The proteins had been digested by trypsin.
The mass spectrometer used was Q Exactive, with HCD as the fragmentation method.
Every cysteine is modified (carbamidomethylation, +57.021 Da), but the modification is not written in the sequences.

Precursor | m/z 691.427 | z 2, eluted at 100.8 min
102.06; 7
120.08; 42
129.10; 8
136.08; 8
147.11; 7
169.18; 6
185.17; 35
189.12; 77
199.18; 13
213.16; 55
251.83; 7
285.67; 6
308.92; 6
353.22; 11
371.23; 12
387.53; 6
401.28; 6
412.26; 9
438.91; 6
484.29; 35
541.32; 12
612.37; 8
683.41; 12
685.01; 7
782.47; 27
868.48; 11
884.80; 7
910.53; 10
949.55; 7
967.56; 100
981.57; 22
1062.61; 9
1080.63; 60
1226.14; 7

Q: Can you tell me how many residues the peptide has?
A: A total of 14 residues.

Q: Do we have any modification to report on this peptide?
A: The answer is no.

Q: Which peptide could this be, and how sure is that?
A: VLSALQAVQGLLVA
Reliability: 99%

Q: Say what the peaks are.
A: y2 189.12, b2 213.16, b4 371.23, b6 612.37, b7 683.41, b8 782.47, b9 910.53, b10 967.56, b11 1080.63, b4-H2O 353.22, b10-H2O 949.55, a2 185.17, internal LQAV 412.26

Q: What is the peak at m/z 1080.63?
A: Peak m/z 1080.63 -> b11: the first 11 residues (VLSALQAVQGL), charge 1+.

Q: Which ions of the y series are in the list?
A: y2.

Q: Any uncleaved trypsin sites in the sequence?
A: There are none.

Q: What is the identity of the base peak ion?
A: The ion b10 gives the peak at m/z 967.56; it corresponds to the first 10 residues (VLSALQAVQG), charge 1+.